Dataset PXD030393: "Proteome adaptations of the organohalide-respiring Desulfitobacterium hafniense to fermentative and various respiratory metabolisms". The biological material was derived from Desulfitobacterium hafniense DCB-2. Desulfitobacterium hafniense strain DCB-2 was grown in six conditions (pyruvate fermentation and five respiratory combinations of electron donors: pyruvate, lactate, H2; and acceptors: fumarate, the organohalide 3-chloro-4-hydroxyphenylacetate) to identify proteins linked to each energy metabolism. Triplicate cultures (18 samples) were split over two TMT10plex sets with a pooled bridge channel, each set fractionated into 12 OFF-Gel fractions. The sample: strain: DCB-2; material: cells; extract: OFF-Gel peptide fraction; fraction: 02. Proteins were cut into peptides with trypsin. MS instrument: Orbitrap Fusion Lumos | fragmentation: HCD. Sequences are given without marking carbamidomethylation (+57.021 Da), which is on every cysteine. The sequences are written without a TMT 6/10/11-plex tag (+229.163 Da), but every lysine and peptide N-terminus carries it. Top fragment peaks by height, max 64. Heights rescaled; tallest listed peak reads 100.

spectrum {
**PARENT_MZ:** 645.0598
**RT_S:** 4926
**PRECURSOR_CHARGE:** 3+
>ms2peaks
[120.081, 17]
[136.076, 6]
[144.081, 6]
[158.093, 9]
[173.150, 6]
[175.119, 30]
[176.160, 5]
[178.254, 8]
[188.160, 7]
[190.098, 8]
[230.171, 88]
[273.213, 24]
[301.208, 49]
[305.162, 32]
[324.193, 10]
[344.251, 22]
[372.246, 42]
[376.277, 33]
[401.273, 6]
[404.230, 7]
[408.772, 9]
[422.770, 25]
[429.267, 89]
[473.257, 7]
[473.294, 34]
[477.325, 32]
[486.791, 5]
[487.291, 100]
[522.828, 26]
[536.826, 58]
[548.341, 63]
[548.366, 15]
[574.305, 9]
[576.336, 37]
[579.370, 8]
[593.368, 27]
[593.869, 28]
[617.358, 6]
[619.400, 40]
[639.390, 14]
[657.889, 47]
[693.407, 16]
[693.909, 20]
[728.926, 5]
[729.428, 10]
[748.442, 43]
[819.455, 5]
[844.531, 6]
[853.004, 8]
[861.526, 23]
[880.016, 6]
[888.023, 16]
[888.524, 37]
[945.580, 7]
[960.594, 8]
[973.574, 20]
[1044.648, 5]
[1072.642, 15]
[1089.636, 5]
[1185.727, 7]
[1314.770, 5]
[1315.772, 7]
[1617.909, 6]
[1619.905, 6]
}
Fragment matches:
  487.291 b5++
  230.171 whole tag
  536.826 b6++
  657.889 b8++
  748.442 y5
  619.400 y4
  376.277 y1
  477.325 y2
  593.869 b7++ M+1
  593.368 b7++
  422.770 b4++
  861.526 y6
  973.574 b5
  693.909 b9++ M+1
  693.407 b9++
  548.366 y3
  1072.642 b6
  639.390 precursor-NH3+++
  960.594 y7
  1315.772 b8 M+1
  945.580 a5
  1185.727 b7
  844.531 b4
  1314.770 b8
  1089.636 y8
  1044.648 a6
  728.926 b10++
Possible sequences:
1. GKAEEVIEAATK [0.99]
Modifications: only the fixed ones
Organism: Desulfitobacterium hafniense
Neutral mass: 1932.158 Da